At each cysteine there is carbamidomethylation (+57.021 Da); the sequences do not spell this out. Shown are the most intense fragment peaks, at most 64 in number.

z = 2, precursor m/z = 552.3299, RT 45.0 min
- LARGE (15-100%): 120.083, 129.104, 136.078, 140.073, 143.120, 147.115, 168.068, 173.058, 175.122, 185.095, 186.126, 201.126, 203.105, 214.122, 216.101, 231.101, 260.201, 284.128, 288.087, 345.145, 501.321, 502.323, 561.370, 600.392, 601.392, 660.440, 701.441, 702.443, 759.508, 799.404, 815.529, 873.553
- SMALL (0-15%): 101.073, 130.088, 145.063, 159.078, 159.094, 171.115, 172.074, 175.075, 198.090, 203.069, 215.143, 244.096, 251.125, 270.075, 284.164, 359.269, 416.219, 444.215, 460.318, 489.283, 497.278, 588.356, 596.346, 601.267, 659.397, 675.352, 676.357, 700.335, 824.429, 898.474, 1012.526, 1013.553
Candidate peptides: {"TENVVTTVLK": "99%"}
Modifications: none | Molecular formula: C48H86N12O17 | Calculated mass: 1102.6234 Da | Explained intensity: 37% | Residues the ladder does not order: T1-E2
Ion assignments: y1-H2O+ = 129.104; y1-NH3+ = 130.088; y1+ = 147.115; a2+ = 203.105; b2+ = 231.101; y2+ = 260.201; b3+ = 345.145; y3+ = 359.269; a4+ = 416.219; b4+ = 444.215; y4+ = 460.318; y5+ = 561.370; y6+ = 660.440; y7+ = 759.508; y8+ = 873.553
Probable second peptide in the scan: DGDITVNIVR/2 at m/z 551.31, with b2+ = 173.058; y1+ = 175.122; b3+ = 288.087; y4+ = 501.321; y5+ = 600.392; y6+ = 701.441

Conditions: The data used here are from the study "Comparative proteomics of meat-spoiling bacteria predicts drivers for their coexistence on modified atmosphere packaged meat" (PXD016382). The sample: material: bacterial cells; medium: meat simulation medium; time: exponential growth phase. The protein sample was treated with trypsin for digestion. Instrument used: Q Exactive HF-X. Fragmentation used: HCD.